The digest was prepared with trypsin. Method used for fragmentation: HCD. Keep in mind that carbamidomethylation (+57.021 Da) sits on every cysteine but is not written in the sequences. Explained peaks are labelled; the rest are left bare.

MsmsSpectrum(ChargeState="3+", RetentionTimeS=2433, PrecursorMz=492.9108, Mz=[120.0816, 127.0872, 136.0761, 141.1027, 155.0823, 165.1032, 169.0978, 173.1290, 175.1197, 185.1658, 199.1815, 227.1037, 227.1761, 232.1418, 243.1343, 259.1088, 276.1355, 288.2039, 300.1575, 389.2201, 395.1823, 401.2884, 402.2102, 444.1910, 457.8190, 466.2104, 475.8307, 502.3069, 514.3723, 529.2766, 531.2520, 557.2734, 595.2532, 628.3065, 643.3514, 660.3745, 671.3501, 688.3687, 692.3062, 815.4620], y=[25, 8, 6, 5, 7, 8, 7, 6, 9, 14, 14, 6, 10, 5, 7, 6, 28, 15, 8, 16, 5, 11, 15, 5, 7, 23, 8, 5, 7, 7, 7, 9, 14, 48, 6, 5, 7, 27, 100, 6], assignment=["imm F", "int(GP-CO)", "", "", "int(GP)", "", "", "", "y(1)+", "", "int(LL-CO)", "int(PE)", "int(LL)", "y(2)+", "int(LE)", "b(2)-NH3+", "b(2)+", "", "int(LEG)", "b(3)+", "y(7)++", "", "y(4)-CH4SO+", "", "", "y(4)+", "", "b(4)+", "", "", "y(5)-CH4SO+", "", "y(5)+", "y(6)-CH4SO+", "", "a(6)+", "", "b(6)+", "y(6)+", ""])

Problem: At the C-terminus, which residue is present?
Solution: R (arginine).

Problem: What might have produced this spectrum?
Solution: FQLLEGPPESM[+15.9949]GR (confident)

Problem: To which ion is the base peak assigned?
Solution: m/z 692.3062: y(6)+, the last 6 residues (PESMGR), charge 1+.

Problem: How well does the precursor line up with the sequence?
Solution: The m/z calculates to 492.9099, so the error is +1.8 ppm.